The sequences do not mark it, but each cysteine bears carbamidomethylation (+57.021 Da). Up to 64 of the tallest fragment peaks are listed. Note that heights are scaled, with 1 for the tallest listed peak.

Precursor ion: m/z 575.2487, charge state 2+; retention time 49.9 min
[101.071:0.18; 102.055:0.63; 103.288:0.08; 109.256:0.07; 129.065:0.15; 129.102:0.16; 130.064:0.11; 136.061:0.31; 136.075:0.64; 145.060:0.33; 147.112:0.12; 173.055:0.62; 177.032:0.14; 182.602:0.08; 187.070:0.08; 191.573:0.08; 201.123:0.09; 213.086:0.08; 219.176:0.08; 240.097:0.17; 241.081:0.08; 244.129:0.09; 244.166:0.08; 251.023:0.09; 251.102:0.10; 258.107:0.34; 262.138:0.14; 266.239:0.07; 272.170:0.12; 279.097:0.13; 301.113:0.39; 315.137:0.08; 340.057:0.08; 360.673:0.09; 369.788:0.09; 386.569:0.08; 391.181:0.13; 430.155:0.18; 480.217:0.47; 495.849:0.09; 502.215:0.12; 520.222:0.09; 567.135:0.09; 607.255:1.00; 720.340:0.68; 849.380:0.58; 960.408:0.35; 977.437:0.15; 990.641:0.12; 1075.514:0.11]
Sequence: [+43.0058]-EQELSEEDK
How sure: very strong, 99%
Modified residues: carbamylation on the N-terminus
Elemental formula: C45H72N12O23
Calculated monoisotopic mass: 1148.4833 Da
Precursor mass error: -0.4 ppm
Backbone bonds with an ion: 8 of 8
Species: Homo sapiens
Order not shown by the fragments: none
Interpreted peaks: y1 at 147.112; y2 at 262.138; y3 at 391.181; y4 at 520.222; y5 at 607.255; y6 at 720.340; y6(2+) at 360.673; y7 at 849.380; y8 at 977.437; b1 at 173.055; b2 at 301.113; b3 at 430.155; y1-H2O at 129.102; y2-H2O at 244.129; y4-H2O at 502.215; y8-NH3 at 960.408; y8-H2O(2+) at 480.217; a1 at 145.060; LS internal at 201.123; QE-H2O internal at 240.097; QE internal at 258.107; immonium Q at 101.071; immonium E at 102.055

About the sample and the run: Sample organism: Homo sapiens. Sample conditions: material: cells; strain: 143B.TK- and its rho0 derivative (mixed); method: SILAC labelling, Q Exactive; silac mix: rho0 cells versus parental 143B.TK- cells; fraction: pH 3. The protein sample was treated with trypsin for digestion. Acquired with HCD fragmentation.